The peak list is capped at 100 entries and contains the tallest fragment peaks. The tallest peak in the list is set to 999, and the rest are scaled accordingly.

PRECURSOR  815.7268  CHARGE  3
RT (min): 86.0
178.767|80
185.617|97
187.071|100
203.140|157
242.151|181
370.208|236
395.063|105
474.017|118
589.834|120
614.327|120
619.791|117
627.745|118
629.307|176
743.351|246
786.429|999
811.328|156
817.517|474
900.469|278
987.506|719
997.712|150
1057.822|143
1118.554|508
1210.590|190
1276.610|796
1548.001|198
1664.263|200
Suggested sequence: LQQMQNPDTLSAMSNPRAMQAL, 0.90
Chemical formula: C100H169N31O34S3 | Monoisotopic mass: 2444.1610 Da | Precursor mass error: -1.0 ppm | Intensity explained: 63% | Backbone bonds with an ion: 10 of 21 | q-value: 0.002
Peak identities:
y7: 786.429
y12: 1276.610
y9: 987.506
y10: 1118.554
y8: 900.469
b6: 743.351
b3: 370.208
b2: 242.151
b5: 629.307
y2: 203.140

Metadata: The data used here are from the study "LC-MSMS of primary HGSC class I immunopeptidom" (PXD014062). Source species: Homo sapiens. Recorded for this sample: material: ovarian tumor tissue; clinical group: high-grade serous ovarian carcinoma; extract: MHC class I immunoprecipitated peptides (W6/32). Note that the peptides were measured with no protease digestion. Source instrument: Q Exactive HF.